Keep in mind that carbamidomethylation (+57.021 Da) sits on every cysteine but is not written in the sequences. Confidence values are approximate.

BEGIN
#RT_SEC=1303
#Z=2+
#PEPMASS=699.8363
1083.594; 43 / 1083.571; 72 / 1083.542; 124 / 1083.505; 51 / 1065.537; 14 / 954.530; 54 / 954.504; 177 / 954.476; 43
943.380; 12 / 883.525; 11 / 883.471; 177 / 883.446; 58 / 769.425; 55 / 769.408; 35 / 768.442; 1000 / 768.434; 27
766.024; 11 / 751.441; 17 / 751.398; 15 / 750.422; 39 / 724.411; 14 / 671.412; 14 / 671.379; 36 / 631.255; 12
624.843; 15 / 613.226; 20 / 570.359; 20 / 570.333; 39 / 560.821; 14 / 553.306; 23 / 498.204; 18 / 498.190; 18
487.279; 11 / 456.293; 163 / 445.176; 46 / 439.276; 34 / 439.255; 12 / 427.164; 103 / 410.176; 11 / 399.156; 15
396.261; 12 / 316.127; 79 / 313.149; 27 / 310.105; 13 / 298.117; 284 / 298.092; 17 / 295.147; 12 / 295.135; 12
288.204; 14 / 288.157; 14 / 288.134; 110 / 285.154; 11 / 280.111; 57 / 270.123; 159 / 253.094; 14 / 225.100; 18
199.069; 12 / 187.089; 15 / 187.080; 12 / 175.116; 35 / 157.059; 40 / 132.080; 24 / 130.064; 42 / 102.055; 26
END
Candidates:
* EWEADPTNPALR (0.99)
Elemental formula: C61H91N17O21 | Calculated mass: 1397.6575 Da | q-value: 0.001 | Neutral mass: 1397.658 Da
Peaks accounted for: 175.12 y1 +R, 288.20 y2 +L, 456.29 y4 +PA, 570.33 y5 +N, 671.38 y6 +T, 768.43 y7 +P, 883.47 y8 +D, 954.50 y9 +A, 1083.54 y10 +E, 316.13 b2 +EW, 445.18 b3 +E, 943.38 b8, 553.31 y5-NH3, 750.42 y7-H2O, 751.40 y7-NH3, 1065.54 y10-H2O, 298.12 b2-H2O, 427.16 b3-H2O, 498.20 b4-H2O, 613.23 b5-H2O, 102.06 a1, 288.13 a2, 313.15 internal PTN

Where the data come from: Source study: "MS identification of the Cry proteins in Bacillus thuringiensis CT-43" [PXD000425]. The sample material stems from Bacillus thuringiensis. The sample: strain: CT-43. The sample was digested using trypsin.